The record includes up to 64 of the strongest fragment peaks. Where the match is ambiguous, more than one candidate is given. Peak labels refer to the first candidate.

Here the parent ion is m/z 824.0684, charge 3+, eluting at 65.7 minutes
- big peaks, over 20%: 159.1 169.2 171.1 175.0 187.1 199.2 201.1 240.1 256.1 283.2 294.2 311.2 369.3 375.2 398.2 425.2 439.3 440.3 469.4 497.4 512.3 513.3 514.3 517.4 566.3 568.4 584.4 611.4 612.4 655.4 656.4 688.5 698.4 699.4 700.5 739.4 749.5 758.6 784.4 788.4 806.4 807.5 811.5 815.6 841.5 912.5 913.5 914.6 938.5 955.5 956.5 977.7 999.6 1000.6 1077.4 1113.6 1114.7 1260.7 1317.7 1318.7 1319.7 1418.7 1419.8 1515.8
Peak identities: [(159.1, "W immonium"), (199.2, "b2-H2O"), (294.2, "y2"), (425.2, "y3"), (512.3, "y4"), (566.3, "b6-H2O"), (568.4, "b12-H2O 2+"), (584.4, "b6"), (655.4, "b7"), (698.4, "y5"), (699.4, "y5 iso1"), (749.5, "y13-H2O 2+"), (758.6, "y13 2+"), (784.4, "b8"), (811.5, "y6"), (815.6, "y14 2+"), (841.5, "b9"), (912.5, "y7"), (938.5, "b10-NH3"), (955.5, "b10"), (956.5, "b10 iso1"), (999.6, "y8"), (1000.6, "y8 iso1"), (1113.6, "y9"), (1114.7, "y9 iso1"), (1260.7, "y10"), (1317.7, "y11"), (1318.7, "y11 iso1"), (1418.7, "y12"), (1419.8, "y12 iso1"), (1515.8, "y13")]
Matches:
#1 TDKPAAAEGNPTGFNSTLWSMFK (0.99)
Calculated mass: 2469.1635 Da | Share of listed intensity explained: 57% | Source protein: Uncharacterized protein (Tb03.30P12.1020, Q57ZA6) | Protein positions: 902-924 | Species: Trypanosoma brucei | Neutral mass: 2469.183 Da | Order taken from the database: T1-A6, F22-K23

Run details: Species of origin: Trypanosoma brucei. Experimental condition: strain: procyclic form 29-13; material: mitochondrial extract; extract: streptavidin pulldown of biotinylated proteins; genotype: RESC6-TurboID, RESC14 RNAi. Proteins were digested with trypsin. Fragmentation: HCD; instrument: Orbitrap Fusion Lumos. MS2 resolution: low (0.5 m/z tolerance).